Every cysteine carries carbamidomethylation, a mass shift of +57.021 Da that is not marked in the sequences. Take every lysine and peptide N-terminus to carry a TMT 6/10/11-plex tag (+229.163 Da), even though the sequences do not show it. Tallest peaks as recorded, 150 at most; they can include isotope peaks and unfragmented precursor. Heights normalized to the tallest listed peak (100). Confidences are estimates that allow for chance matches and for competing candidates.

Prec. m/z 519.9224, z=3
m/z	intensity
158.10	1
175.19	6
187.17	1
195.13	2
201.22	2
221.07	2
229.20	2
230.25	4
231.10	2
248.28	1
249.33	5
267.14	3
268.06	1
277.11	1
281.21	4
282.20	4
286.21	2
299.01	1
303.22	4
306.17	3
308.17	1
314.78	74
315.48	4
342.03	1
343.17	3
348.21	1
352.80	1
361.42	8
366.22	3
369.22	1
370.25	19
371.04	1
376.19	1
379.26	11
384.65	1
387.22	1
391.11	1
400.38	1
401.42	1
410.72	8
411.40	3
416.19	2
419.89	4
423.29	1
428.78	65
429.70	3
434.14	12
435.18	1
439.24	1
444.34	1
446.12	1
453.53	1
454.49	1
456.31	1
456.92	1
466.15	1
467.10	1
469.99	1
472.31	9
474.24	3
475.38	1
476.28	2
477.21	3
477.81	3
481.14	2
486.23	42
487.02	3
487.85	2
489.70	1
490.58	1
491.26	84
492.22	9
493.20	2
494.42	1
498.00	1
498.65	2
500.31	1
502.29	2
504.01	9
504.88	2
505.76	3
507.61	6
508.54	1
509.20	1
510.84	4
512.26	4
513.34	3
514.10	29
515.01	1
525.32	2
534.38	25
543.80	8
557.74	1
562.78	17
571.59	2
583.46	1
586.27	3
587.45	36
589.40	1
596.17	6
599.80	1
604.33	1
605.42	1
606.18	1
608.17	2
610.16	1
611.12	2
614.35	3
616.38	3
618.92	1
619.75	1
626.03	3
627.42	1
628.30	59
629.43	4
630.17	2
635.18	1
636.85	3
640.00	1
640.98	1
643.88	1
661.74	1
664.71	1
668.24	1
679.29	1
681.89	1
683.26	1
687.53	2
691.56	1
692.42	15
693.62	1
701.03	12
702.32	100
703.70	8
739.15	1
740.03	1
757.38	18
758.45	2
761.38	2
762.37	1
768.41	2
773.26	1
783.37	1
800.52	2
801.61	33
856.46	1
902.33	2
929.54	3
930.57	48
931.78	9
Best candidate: LEDDVEHGMQR, almost certain, 99%
Formula: C61[13C]4H105N18[15N]O23S
Calculated mass: 1556.7456 Da
Mass error: -0.1 ppm
Intensity explained: 70%
Bond coverage: 9 of 10
Source protein: Cullin 1 (PAPYR_2292, A0ABQ8UQZ9)
Protein positions: 68-78
Precursor neutral mass: 1556.745 Da
Interpreted peaks:
m/z 175.19: y1+
m/z 303.22: y2+
m/z 314.78: y5++
m/z 370.25: y6-H2O++
m/z 379.26: y6++
m/z 428.78: y7++
m/z 434.14: y3+
m/z 435.18: y3+ isotope
m/z 472.31: b2+
m/z 474.24: y4-NH3+
m/z 475.38: y4-NH3+ isotope
m/z 486.23: y8++
m/z 491.26: y4+
m/z 492.22: y4+ isotope
m/z 514.10: parent-H2O+++
m/z 534.38: b7++
m/z 543.80: y9++
m/z 562.78: b8++
m/z 587.45: b3+
m/z 628.30: y5+ or b9++
m/z 692.42: b10++
m/z 702.32: b4+
m/z 757.38: y6+
m/z 758.45: y6+ isotope
m/z 930.57: b6+

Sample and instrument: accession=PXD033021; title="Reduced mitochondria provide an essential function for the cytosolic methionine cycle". Sample source (organism): Paratrimastix pyriformis. Proteolysis was carried out with trypsin. Acquisition: CID on Orbitrap Fusion. Fragment masses are of low resolution, good to about 0.5 m/z.